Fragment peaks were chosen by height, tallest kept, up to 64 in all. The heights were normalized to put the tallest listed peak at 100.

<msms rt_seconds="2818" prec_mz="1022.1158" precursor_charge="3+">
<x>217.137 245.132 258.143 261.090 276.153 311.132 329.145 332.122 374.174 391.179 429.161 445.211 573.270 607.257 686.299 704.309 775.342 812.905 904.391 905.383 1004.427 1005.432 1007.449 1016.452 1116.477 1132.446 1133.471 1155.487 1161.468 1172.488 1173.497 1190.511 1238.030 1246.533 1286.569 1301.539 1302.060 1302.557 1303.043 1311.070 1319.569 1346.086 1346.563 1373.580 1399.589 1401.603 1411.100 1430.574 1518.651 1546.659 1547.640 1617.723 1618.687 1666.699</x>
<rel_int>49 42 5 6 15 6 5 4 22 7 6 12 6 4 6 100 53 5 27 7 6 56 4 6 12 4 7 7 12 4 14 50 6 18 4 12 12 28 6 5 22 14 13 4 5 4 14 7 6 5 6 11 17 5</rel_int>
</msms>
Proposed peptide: LMEAQGISSTHEDFAQEGQTEAPSEDEK
Est. probability: 99%
Alternatives: none in contention
PTMs: none
Precursor mass error: +0.1 ppm
Explained intensity: 84%
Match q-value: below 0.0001
Peak assignments: y6 = 704.309 | y9 = 1005.432 | y7 = 775.342 | y11 = 1190.511 | a2 = 217.137 | b2 = 245.132 | y24-NH3(2+) M+1 = 1302.557 | y8 = 904.391 | b3 = 374.174 | y12 = 1319.569 | y23(2+) = 1246.533 | y2 = 276.153 | y11-NH3 = 1173.497 | y25(2+) = 1346.086 | y21(2+) = 1161.468 | y24-NH3(2+) = 1302.060 | b4 = 445.211 | y12-H2O = 1301.539 | y10-NH3 = 1116.477 | b15 = 1617.723 | y13-NH3 = 1430.574 | y3 = 391.179 | internal EAQ-H2O = 311.132 | y6-H2O = 686.299 | internal PSED = 429.161 | precursor-NH3(3+) = 1016.452 | internal ME = 261.090 | y23-NH3(2+) = 1238.030 | b5 = 573.270 | y14 = 1518.651 | internal EAQ = 329.145 | y2-H2O = 258.143 | b14 = 1546.659 | y26-H2O(2+) = 1401.603 | y5 = 607.257 | y11-H2O = 1172.488

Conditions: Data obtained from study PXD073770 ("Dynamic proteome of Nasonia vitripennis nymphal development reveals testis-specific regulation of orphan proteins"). Sampled organism(s): Nasonia vitripennis. Protease used: trypsin. These spectra were measured on Q Exactive HF.